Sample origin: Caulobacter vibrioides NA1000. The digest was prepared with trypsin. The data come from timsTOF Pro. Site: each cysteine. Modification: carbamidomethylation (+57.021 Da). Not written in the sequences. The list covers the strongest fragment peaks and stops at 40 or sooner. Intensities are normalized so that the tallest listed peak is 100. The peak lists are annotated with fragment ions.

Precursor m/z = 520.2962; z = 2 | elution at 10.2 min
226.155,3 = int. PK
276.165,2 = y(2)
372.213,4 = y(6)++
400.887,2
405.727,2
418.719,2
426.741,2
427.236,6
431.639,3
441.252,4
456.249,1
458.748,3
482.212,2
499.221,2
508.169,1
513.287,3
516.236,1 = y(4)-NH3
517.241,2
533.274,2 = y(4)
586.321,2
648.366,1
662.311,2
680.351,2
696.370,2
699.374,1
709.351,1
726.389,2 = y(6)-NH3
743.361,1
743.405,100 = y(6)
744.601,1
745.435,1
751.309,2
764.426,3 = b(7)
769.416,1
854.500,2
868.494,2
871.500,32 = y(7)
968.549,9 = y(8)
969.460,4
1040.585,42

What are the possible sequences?
APKPIQETR, 99%

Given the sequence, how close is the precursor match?
The calculated m/z comes out at 520.2984, for an error of -4.2 ppm.

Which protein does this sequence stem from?
UDP-2,3-diacylglucosamine pyrophosphatase LpxI (lpxI, Q9A716), residues 215 to 223.

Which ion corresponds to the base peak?
m/z 743.405 is labelled y(6), which refers to the last 6 residues (PIQETR), charge 1+.

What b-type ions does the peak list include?
b7.